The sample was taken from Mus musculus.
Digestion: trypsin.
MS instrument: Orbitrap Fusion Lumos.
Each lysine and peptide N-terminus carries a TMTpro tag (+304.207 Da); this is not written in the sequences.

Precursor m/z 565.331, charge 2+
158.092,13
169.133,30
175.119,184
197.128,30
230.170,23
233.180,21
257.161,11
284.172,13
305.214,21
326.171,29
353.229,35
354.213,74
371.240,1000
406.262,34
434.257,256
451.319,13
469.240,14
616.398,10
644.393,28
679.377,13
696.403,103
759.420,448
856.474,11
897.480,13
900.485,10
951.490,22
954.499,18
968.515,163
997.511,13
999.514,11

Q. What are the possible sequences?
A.
- ELPDPVR (very strong)

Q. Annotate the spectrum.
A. 158.09 (y1-NH3); 169.13 (int. PV-CO); 175.12 (y1); 197.13 (int. PV); 257.16 (y2-NH3); 305.21 (intact tag); 326.17 (int. LPD); 353.23 (y3-H2O); 354.21 (y3-NH3); 371.24 (y3); 406.26 (a1); 434.26 (b1); 469.24 (y4-NH3); 616.40 (a3); 644.39 (b3); 679.38 (y6-NH3); 696.40 (y6); 759.42 (b4); 856.47 (b5)

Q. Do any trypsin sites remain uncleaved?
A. No, none.